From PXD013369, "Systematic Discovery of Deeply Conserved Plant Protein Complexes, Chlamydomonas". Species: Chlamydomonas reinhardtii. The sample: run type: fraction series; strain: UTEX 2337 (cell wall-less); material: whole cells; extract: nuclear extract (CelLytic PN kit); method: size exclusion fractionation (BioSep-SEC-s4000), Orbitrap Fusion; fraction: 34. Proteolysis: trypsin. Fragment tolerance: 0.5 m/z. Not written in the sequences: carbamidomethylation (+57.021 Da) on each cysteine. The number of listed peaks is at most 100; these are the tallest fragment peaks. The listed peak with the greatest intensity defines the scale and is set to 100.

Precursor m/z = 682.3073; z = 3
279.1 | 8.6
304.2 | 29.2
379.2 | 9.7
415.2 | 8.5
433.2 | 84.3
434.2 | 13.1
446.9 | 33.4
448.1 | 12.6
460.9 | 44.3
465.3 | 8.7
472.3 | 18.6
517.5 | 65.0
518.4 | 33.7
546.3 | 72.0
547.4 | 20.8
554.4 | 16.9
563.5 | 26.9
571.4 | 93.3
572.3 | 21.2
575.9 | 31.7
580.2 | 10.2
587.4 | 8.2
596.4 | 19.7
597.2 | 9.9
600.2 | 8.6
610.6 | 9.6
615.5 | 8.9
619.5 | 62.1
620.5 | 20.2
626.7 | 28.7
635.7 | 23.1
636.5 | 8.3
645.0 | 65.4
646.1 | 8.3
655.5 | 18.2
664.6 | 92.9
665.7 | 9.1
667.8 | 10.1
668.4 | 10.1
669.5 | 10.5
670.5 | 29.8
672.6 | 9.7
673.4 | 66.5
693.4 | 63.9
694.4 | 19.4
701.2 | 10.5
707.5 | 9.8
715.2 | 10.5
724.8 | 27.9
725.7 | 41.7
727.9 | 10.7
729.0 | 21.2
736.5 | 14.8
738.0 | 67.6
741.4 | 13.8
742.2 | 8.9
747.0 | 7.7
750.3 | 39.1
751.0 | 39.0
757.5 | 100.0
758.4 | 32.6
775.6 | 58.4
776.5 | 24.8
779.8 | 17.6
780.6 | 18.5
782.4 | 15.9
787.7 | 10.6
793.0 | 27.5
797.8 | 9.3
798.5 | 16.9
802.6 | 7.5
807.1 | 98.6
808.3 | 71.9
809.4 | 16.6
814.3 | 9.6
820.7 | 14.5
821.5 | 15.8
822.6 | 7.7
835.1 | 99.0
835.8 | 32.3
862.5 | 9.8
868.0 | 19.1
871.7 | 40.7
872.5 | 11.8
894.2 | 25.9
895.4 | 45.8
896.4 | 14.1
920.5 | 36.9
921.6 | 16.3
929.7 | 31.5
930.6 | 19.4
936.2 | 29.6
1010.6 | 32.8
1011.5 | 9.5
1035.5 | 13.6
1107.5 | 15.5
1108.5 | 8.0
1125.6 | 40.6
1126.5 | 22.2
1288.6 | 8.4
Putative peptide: SREVVWYDDSDFLEER (99%)
Elemental formula: C90H129N23O32; Calculated monoisotopic mass: 2043.9174 Da; Error: -8.5 ppm; Intensity explained: 49%; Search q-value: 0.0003; From protein: Uncharacterized protein (CHLRE_09g396800v5, A0A2K3DD56); Position in protein: 225-240; Species: Chlamydomonas reinhardtii; Stretches of unproven order: S1-V4
Peak labels:
757.5	b6
807.1	b13²⁺
571.4	b5
433.2	y3
546.3	y4
738.0	y11²⁺
645.0	y10²⁺
693.4	y5
619.5	b10²⁺
895.4	y7
460.9	b7²⁺
871.7	b14²⁺
1125.6	y9
750.3	b12²⁺
920.5	b7
1010.6	y8
758.4	b6 13C
575.9	b9²⁺
936.2	b15²⁺
304.2	y2
563.5	y9²⁺
1126.5	y9 13C
572.3	b5 13C
547.4	y4 13C
694.4	y5 13C
472.3	b4
554.4	b5-NH3 or y9-H2O²⁺
921.6	b7 13C
896.4	y7 13C
1035.5	b8
434.2	y3 13C
787.7	y12²⁺
379.2	b6²⁺
1011.5	y8 13C
415.2	y3-H2O
1288.6	y10